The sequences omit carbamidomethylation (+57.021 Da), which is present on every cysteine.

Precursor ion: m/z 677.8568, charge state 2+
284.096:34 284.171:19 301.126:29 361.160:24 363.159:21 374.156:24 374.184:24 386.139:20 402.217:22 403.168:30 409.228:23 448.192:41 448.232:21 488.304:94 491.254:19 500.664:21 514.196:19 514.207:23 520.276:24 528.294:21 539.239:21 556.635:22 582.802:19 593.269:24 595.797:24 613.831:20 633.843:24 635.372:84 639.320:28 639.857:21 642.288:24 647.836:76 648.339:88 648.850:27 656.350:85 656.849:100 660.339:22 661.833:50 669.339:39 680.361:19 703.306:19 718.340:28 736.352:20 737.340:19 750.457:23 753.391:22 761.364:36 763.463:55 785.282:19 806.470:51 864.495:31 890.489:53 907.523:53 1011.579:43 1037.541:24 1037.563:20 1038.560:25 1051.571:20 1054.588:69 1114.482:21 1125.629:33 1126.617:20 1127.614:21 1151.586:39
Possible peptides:
* WNFTK[+43.0058]FLIDK - 90%
Mods: carbamylation on K5; Formula: C66H95N15O16; Precursor error: -6.7 ppm; Bond coverage: 5 of 9; Stretches of unproven order: W1-N2, L7-K10
Peaks accounted for: 488.30 = y4, 635.37 = y5, 806.47 = y6, 907.52 = y7, 1054.59 = y8, 301.13 = b2, 448.19 = b3, 890.49 = y7-NH3, 1037.56 = y8-NH3, 1151.59 = y9-NH3, 703.31 = b5-NH3, 595.80 = b9-H2O^2+, 669.34 = p-NH3^2+, 1038.56 = y8-NH3 isotope

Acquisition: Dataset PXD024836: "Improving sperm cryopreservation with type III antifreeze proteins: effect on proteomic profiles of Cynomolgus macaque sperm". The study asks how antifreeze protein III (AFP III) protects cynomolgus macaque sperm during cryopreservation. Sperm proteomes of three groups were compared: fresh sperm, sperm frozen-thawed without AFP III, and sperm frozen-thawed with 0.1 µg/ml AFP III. Sample conditions: organism: Macaca fascicularis; material: sperm. Digest: trypsin. MS used: timsTOF Pro.